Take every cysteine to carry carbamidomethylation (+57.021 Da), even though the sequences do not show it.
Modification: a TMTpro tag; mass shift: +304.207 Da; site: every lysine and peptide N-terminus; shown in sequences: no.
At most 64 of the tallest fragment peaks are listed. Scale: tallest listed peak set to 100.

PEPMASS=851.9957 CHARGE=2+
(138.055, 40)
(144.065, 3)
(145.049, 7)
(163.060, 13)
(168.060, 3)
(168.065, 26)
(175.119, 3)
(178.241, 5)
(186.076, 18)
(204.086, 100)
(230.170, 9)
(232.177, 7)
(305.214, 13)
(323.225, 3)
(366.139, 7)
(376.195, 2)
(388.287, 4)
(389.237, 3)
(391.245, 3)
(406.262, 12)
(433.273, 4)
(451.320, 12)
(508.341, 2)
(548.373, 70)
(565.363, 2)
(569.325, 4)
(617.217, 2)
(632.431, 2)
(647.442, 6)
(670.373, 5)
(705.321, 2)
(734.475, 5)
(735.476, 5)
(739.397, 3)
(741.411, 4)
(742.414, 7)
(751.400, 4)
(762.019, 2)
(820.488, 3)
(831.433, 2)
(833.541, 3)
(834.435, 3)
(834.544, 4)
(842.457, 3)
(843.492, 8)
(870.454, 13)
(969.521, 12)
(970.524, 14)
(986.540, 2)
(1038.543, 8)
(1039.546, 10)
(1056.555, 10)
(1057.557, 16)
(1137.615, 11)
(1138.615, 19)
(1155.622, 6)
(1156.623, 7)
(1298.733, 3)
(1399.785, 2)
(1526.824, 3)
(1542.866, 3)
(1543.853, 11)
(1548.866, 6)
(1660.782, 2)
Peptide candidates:
#1 TYTAEVSVPK: very strong, 99%
Calculated monoisotopic mass: 1701.9798 Da
Mass error: -1.8 ppm
Backbone bonds with an ion: 9 of 9
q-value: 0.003
Residues the ladder does not order: none
Marked peaks:
y2	548.373
b6 iso1	970.524
b5	870.454
tag ion	305.214
b1	406.262
y1	451.320
b6	969.521
b8-H2O	1137.615
b7	1056.555
b7-H2O iso1	1039.546
parent-NH3 2+	843.492
b7-H2O	1038.543
b8 iso1	1156.623
b8	1155.622
y3	647.442
b3	670.373
y4	734.475
b2	569.325
b4	741.411
a5	842.457
y5	833.541

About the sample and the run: The sample comes from Homo sapiens. Recorded for this sample: strain: GSC456; material: glioblastoma stem cells; health: glioblastoma; fraction: 04. Peptides were produced with trypsin as the protease. Run on Orbitrap Fusion Lumos, fragmented with HCD.